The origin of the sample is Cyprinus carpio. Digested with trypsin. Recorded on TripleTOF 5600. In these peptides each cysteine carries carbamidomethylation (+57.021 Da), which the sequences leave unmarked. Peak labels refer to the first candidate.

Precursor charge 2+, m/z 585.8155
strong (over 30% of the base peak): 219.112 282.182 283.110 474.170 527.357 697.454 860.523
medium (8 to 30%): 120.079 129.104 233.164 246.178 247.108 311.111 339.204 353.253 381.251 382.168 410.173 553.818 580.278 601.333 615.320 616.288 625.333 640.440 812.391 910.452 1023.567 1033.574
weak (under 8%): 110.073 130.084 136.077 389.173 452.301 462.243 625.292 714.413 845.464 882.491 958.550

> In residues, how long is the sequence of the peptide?
Its length is 10 residues.

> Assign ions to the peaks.
246.178 -> y2 +VK, 527.357 -> y5 +PAI, 640.440 -> y6 +I, 697.454 -> y7 +G, 860.523 -> y8 +Y, 311.111 -> b2 +M[Oxidation]Y, 474.170 -> b3 +Y, 130.084 -> y1-NH3, 247.108 -> b2-CH4SO, 410.173 -> b3-CH4SO, 580.278 -> b5-CH4SO, 283.110 -> a2, 553.818 -> p-CH4SO(2+), 282.182 -> int. IPA, 339.204 -> int. GIPA, 381.251 -> int. PAIV, 136.077 -> immonium Y

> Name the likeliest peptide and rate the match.
M[Oxidation]YYGIPAIVK (confident)

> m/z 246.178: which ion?
m/z 246.178 = y2; the last 2 residues (VK), charge 1+.